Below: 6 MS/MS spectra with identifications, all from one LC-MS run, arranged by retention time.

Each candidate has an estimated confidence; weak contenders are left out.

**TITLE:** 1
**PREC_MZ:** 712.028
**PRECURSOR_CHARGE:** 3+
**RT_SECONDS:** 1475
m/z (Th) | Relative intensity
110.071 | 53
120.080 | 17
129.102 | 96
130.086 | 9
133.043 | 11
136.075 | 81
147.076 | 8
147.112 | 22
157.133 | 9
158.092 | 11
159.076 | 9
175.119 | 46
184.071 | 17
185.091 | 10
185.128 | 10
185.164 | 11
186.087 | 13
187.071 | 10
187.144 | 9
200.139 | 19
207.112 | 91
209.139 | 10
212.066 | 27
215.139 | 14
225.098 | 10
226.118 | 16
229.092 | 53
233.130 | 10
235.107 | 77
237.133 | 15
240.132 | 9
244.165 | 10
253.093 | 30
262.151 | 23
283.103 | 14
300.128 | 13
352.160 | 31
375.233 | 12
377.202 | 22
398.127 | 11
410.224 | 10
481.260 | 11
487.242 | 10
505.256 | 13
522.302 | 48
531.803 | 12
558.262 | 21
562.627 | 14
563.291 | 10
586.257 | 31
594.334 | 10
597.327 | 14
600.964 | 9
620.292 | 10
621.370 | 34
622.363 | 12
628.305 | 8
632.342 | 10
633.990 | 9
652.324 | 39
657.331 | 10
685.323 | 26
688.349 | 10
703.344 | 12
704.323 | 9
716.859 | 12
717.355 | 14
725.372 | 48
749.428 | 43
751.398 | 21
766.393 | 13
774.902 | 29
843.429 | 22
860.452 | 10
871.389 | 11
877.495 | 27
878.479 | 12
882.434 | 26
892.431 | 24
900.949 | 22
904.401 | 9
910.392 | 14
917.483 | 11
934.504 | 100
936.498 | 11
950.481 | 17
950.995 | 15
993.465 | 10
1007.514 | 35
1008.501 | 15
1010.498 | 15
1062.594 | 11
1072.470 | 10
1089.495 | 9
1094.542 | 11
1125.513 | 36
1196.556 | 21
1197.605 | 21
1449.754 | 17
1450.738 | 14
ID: AYVDHVGESNKGQQVFLSR, probability 0.99
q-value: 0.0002
Fragment annotation: 175.119 [y1], 262.151 [y2], 375.233 [y3], 522.302 [y4], 621.370 [y5], 749.428 [y6], 877.495 [y7], 934.504 [y8], 1062.594 [y9], 531.803 [y9²⁺], 632.342 [y11²⁺], 1449.754 [y13], 725.372 [y13²⁺], 774.902 [y14²⁺], 843.429 [y15²⁺], 900.949 [y16²⁺], 950.481 [y17²⁺], 633.990 [y17³⁺], 235.107 [b2], 586.257 [b5], 685.323 [b6], 871.389 [b8], 1072.470 [b10], 158.092 [y1-NH3], 860.452 [y7-NH3], 917.483 [y8-NH3], 688.349 [y12-NH3²⁺], 716.859 [y13-NH3²⁺], 766.393 [y14-NH3²⁺], 892.431 [y16-NH3²⁺], 620.292 [b12-H2O²⁺], 207.112 [a2], 558.262 [a5], 657.331 [a6], 159.076 [int(GE-CO)], 186.087 [int(GQ)], 187.071 [int(GE)], 209.139 [int(HV-CO)], 225.098 [int(DH-CO)], 237.133 [int(HV)], 253.093 [int(DH)], 352.160 [int(VDH)], 110.071 [imm(H)], 120.080 [imm(F)], 136.075 [imm(Y)], 717.355 [y13-NH3²⁺+i]

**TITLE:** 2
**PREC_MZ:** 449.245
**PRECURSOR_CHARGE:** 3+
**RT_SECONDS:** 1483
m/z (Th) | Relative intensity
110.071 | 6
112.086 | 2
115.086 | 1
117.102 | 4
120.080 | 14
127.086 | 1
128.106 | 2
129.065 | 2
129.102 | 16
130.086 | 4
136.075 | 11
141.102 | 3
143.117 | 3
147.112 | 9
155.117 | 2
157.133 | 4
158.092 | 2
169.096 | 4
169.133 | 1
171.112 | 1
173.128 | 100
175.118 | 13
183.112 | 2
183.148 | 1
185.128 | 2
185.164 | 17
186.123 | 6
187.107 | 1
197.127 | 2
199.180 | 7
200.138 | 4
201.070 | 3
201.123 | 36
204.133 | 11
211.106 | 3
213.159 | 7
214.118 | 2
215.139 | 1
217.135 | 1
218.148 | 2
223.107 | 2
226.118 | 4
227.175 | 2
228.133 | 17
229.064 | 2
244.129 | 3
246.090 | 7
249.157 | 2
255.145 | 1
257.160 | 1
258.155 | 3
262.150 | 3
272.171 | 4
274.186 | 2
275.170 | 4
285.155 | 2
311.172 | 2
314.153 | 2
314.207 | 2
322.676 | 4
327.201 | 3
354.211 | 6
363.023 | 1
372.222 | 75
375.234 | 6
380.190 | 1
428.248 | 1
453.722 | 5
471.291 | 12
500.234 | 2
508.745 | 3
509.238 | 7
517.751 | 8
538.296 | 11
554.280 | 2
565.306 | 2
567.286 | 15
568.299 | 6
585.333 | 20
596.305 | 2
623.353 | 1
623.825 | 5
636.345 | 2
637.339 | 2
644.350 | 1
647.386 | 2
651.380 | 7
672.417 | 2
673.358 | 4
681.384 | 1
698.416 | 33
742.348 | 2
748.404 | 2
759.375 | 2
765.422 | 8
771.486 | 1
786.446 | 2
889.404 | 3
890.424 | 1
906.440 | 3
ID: VLVQFDESRPR, probability 0.99
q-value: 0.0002
Fragment annotation: 175.118 [y1], 272.171 [y2], 258.155 [y4²⁺], 644.350 [y5], 322.676 [y5²⁺], 759.375 [y6], 380.190 [y6²⁺], 906.440 [y7], 453.722 [y7²⁺], 517.751 [y8²⁺], 567.286 [y9²⁺], 623.825 [y10²⁺], 213.159 [b2], 158.092 [y1-NH3], 255.145 [y2-NH3], 742.348 [y6-NH3], 889.404 [y7-NH3], 508.745 [y8-H2O²⁺], 509.238 [y8-NH3²⁺], 185.164 [a2], 673.358 [precursor²⁺], 112.086 [imm(R-NH3)], 120.080 [imm(F)]
Apparently also in the isolation window: SLLNVPAGK [z=2] - 147.112 [y1], 201.123 [b2], 204.133 [y2], 275.170 [y3], 314.207 [b3], 372.222 [y4], 428.248 [b4], 471.291 [y5], 585.333 [y6], 698.416 [y7]

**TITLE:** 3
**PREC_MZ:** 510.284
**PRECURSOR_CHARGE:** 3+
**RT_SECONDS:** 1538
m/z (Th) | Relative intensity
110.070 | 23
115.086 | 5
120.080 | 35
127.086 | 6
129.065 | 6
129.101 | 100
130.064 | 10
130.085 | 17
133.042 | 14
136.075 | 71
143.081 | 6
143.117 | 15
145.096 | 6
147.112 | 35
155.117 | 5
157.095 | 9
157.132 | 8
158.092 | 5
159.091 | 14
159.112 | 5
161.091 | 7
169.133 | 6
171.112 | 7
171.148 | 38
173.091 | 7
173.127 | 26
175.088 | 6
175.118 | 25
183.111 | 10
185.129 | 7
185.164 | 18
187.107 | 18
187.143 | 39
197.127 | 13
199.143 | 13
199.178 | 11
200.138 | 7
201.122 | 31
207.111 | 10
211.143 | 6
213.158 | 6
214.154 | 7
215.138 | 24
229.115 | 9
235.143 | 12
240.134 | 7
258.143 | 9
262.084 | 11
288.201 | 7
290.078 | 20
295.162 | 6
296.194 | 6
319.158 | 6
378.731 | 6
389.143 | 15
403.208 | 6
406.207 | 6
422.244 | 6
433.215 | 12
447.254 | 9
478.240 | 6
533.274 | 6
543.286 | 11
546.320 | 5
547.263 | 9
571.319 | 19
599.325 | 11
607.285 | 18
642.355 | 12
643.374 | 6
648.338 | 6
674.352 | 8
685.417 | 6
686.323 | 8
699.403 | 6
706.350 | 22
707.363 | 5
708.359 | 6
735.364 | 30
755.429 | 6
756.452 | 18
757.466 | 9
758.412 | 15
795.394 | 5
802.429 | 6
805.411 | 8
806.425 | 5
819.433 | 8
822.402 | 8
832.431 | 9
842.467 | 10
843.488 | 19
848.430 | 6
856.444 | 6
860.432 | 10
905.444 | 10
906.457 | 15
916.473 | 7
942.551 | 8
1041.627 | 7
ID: VVC(cam)EVVSPLVKGDK, probability 0.90
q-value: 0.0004
Fragment annotation: 147.112 [y1], 319.158 [y3], 447.254 [y4], 546.320 [y5], 756.452 [y7], 378.731 [y7²⁺], 843.488 [y8], 422.244 [y8²⁺], 942.551 [y9], 1041.627 [y10], 199.143 [b2], 129.101 [y1-H2O], 130.085 [y1-NH3], 171.148 [a2], 133.042 [imm(C(cam))]

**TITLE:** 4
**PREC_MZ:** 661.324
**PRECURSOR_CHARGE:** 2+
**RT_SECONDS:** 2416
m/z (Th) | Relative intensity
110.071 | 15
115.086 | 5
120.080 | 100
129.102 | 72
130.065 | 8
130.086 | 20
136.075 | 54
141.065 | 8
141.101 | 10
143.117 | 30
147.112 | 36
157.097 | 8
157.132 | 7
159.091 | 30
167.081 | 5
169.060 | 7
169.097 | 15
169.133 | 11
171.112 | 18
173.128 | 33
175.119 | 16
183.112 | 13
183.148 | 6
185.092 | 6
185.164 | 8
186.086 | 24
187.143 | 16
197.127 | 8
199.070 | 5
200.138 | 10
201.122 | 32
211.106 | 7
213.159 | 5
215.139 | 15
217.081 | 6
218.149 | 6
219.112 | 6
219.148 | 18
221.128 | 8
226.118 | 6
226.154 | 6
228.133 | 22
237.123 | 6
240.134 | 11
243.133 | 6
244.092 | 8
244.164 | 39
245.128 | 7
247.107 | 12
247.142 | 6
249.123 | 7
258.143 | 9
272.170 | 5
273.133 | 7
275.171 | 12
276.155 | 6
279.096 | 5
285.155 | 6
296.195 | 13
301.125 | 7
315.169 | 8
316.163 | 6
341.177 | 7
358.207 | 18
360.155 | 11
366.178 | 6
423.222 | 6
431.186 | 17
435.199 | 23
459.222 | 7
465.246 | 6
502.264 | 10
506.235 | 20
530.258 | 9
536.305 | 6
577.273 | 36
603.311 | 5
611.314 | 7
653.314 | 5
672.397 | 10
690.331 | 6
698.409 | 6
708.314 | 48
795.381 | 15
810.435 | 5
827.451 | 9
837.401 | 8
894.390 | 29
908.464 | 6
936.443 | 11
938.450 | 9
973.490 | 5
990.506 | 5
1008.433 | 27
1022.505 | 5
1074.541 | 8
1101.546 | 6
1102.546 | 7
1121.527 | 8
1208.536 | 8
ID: LSLNWMAAC(cam)GAK, probability 0.99
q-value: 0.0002
Fragment annotation: 147.112 [y1], 218.149 [y2], 275.171 [y3], 435.199 [y4], 506.235 [y5], 577.273 [y6], 708.314 [y7], 894.390 [y8], 1008.433 [y9], 1121.527 [y10], 201.122 [b2], 129.102 [y1-H2O], 130.086 [y1-NH3], 200.138 [y2-H2O], 258.143 [y3-NH3], 183.112 [b2-H2O], 296.195 [b3-H2O], 173.128 [a2], 159.091 [imm(W)]

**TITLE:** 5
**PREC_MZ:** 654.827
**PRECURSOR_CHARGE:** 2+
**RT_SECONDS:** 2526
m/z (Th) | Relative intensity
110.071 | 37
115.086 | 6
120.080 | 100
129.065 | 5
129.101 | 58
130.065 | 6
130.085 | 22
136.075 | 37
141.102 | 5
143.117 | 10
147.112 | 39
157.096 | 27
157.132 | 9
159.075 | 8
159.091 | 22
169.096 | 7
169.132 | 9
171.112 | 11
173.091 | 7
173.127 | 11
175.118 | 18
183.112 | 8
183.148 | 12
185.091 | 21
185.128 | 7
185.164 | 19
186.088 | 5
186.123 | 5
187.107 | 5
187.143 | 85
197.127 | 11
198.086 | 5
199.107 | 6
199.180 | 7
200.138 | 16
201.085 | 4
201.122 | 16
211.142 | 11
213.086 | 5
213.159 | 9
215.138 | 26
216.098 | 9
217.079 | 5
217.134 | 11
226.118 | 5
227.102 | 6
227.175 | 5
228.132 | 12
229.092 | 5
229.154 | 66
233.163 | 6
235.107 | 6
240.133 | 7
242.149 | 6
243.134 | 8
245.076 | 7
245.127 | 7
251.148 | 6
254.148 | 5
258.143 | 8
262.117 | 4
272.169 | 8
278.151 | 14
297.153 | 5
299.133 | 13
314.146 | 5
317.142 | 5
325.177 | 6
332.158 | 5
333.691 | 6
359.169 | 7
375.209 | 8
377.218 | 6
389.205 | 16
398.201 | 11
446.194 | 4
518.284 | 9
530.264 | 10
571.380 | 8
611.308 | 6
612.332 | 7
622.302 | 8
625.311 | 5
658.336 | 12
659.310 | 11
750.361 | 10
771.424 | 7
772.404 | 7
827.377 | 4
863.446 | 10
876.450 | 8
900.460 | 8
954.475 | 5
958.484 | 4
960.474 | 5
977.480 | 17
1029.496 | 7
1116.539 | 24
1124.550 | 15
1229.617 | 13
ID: SPFNLQNMVMK, probability 0.99
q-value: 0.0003
Fragment annotation: 147.112 [y1], 278.151 [y2], 377.218 [y3], 622.302 [y5], 750.361 [y6], 863.446 [y7], 977.480 [y8], 1124.550 [y9], 611.308 [y10²⁺], 185.091 [b2], 332.158 [b3], 446.194 [b4], 129.101 [y1-H2O], 130.085 [y1-NH3], 314.146 [b3-H2O], 157.096 [a2], 359.169 [int(PFN)], 120.080 [imm(F)]

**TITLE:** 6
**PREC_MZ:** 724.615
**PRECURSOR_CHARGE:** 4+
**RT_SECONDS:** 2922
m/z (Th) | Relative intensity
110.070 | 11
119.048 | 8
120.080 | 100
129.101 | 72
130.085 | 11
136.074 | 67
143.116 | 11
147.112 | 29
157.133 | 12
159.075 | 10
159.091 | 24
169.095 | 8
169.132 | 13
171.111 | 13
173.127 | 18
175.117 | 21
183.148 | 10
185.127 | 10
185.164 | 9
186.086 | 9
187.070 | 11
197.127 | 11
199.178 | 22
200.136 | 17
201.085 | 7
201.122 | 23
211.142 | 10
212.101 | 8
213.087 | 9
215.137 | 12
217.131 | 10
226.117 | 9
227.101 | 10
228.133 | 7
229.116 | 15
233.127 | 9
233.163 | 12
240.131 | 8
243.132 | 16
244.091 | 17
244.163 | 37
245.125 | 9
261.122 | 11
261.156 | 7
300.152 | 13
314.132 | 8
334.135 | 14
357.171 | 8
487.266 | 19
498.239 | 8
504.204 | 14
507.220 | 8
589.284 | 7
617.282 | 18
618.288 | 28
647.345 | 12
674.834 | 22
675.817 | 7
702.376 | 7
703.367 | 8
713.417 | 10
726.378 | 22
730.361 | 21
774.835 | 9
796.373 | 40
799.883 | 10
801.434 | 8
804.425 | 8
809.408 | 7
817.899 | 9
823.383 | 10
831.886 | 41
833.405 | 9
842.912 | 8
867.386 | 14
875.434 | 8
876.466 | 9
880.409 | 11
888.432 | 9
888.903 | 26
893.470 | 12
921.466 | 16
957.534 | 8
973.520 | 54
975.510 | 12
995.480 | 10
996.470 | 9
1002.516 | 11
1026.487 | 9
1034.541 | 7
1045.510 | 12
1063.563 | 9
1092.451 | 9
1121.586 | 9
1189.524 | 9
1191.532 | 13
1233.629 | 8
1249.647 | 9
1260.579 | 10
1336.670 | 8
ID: AKM(ox)EAAGADRFAIQDALM(ox)PYQDLLPK, probability 0.90
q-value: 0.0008
Fragment annotation: 147.112 [y1], 244.163 [y2], 713.417 [y6], 876.466 [y7], 973.520 [y8], 487.266 [y8²⁺], 1233.629 [y10], 200.136 [b2], 618.288 [b6], 674.834 [b13²⁺], 796.373 [b15²⁺], 831.886 [b16²⁺], 888.432 [b17²⁺], 129.101 [y1-H2O], 130.085 [y1-NH3], 730.361 [b14-NH3²⁺], 823.383 [b16-NH3²⁺], 244.091 [int(GAD)], 300.152 [int(DAL)], 357.171 [int(IQD)], 504.204 [int(PYQD)], 120.080 [imm(F)], 136.074 [imm(Y)]

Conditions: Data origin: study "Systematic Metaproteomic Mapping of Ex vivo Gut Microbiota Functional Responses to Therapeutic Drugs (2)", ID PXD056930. Sample conditions: organism: human gut metagenome; material: feces (ex vivo cultured gut microbiota). Protease used: trypsin. Recorded with HCD fragmentation (instrument: Orbitrap Exploris 480).